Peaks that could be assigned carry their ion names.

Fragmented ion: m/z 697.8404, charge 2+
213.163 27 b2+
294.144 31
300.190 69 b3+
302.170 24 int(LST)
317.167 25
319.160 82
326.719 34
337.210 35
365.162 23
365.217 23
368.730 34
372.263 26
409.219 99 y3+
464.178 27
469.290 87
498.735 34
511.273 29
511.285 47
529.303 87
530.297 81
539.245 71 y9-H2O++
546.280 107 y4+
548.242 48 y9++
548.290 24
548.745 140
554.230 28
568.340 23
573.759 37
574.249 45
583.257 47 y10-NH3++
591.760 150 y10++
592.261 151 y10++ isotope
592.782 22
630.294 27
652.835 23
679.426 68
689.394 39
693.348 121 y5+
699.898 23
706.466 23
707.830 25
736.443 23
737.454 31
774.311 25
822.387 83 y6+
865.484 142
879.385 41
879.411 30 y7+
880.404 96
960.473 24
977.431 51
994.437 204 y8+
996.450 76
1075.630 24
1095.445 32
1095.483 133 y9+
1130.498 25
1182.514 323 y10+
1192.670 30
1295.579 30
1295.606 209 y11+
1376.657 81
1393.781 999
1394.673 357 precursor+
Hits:
1. VLSTN[+0.9840]GEFHSFR [probable]
Modifications: deamidation on N5 | Calculated mass: 1393.6626 Da | Mass error: +2.6 ppm | Intensity explained: 43% | Backbone bonds with an ion: 9 of 11 | From protein: Cysteine desulfhydrase/selenocysteine lyase (CCNA_02979, A0A0H3CDL2) | Protein positions: 112-123 | Protein's organism: Caulobacter vibrioides

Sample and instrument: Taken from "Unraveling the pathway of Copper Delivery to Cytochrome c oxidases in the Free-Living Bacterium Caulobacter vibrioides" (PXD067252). The sample originates from Caulobacter vibrioides NA1000. Sample details: strain: NA1000; material: whole cells. Protein cleavage by trypsin. The mass spectrometer used for acquisition was timsTOF Pro.